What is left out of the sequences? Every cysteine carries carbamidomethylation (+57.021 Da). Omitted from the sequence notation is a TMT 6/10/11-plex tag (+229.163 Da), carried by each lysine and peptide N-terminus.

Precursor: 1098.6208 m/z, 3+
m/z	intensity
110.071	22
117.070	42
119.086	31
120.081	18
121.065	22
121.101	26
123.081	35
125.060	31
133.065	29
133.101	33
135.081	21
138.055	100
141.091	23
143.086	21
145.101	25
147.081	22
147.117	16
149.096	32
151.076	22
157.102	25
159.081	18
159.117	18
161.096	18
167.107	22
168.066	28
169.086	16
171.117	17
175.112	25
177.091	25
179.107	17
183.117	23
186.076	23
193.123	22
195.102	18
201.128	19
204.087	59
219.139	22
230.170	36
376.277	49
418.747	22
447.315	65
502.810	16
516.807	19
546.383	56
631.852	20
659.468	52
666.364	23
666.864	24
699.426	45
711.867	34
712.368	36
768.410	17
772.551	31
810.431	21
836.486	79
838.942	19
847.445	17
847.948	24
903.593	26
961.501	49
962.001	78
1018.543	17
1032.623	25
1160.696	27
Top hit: LQVEHPVTECITGLDLVQEMILVAK
Assignment confidence: 99%
Modifications: only the fixed ones
Formula: C141[13C]8H251N33[15N]2O43S2
Calculated monoisotopic mass: 3292.8181 Da
Precursor error: +6.8 ppm
Cleavages seen: 15 of 24
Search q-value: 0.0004
Species: Mus musculus
Observed mass: 3292.841 Da
Assignments: y_1+ at 376.277; y_2+ at 447.315; y_3+ at 546.383; y_4+ at 659.468; y_5+ at 772.551; y_6+ at 903.593; y_8+ at 1160.696; b_4+ at 699.426; b_5+ at 836.486; b_5++ at 418.747; b_7++ at 516.807; b_9++ at 631.852; b_10++ at 711.867; b_11++ at 768.410; b_13++ at 847.445; b_15++ at 961.501; immonium H at 110.071; cleaved tag at 230.170; b_10++ iso1 at 712.368; b_13++ iso1 at 847.948; b_15++ iso1 at 962.001

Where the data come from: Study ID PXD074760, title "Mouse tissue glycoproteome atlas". The sample was prepared from Mus musculus. Proteins were digested with trypsin. Acquisition: HCD on Orbitrap Exploris 240.